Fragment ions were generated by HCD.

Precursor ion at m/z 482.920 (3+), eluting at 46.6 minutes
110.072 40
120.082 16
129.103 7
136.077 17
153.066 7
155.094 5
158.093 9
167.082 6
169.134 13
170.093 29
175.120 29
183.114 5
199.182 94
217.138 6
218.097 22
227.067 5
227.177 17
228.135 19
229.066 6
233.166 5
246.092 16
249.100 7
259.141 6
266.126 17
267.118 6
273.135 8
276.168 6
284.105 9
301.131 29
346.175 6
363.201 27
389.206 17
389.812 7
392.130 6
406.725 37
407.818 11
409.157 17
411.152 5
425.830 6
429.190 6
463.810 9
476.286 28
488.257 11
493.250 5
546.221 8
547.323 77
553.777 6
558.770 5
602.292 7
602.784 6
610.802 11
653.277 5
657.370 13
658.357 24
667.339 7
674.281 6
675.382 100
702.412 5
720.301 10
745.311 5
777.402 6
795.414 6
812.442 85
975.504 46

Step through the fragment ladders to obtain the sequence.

The precursor ion at m/z 482.920 carries charge 3+, so its neutral mass is 1445.738 Da.

Start at 19.018 (water plus a proton) and follow the y series from the C-terminus:
y1 175.120: +156.102 = R
y2 276.168: +101.048 = T
y3 363.201: +87.033 = S
y4 476.286: +113.085 = L/I
y5 547.323: +71.037 = A
y6 675.382: +128.059 = Q
y7 812.442: +137.060 = H
y8 975.504: +163.062 = Y
From the end of the y ladder to the whole peptide (MH+): 471.24 = unidentified residues

These steps get as far as (471.24 Da)YHQALSTR, leaving the gaps open. L is written for L/I.

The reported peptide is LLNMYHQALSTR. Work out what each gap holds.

The gap of 471.24 is LLNM, calculated 471.252.
Calculated mass 1445.745 Da; observed 1445.738 Da.

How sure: probable
Peaks accounted for: imm H 110.072 | imm Y 136.077 | y1-NH3 158.093 | y1 175.120 | a2 199.182 | int(NM-CO) 218.097 | b2 227.177 | int(LN) 228.135 | int(NM) 246.092 | y2-NH3 259.141 | int(HQ) 266.126 | int(YH-CO) 273.135 | y2 276.168 | int(YH) 301.131 | y3-NH3 346.175 | y3 363.201 | y7^2 406.725 | int(NMY) 409.157 | int(YHQ) 429.190 | y4 476.286 | y8^2 488.257 | y5 547.323 | y9^2 553.777 | y10-NH3^2 602.292 | y10^2 610.802 | y6-H2O 657.370 | y6-NH3 658.357 | y11^2 667.339 | y6 675.382 | y7-NH3 795.414 | y7 812.442 | y8 975.504